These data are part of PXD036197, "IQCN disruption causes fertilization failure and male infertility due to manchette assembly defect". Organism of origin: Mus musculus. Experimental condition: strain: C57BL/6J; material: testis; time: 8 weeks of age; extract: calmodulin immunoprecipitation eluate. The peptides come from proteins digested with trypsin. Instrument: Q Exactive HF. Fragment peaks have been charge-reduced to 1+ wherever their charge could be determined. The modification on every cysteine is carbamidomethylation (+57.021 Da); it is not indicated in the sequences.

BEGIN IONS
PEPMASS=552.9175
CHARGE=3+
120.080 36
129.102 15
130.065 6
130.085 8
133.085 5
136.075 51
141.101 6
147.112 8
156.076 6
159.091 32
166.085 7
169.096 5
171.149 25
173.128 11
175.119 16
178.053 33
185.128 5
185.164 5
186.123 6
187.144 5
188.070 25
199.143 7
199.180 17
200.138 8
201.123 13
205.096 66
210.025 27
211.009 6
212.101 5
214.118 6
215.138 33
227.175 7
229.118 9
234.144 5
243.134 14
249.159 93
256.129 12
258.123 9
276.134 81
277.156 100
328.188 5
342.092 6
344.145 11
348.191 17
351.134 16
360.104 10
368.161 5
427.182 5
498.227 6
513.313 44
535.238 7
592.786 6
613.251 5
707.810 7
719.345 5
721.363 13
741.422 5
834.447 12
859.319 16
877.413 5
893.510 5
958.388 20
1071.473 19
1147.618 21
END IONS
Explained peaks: 147.11 -> y1 | 234.14 -> y2 | 348.19 -> y3 | 613.25 -> y5 | 859.32 -> y7 | 958.39 -> y8 | 1071.47 -> y9 | 592.79 -> y10²⁺ | 707.81 -> y12²⁺ | 243.13 -> b2 | 129.10 -> y1-H2O | 130.09 -> y1-NH3 | 166.09 -> y3-NH3²⁺ | 215.14 -> a2
Suggested sequence: LEDDILVMDDQNSK with a sodium ion in place of a proton (+21.982 Da) (unlocalised)
Conf.: about even, 40%
Also possible: something unlisted, about even, 60%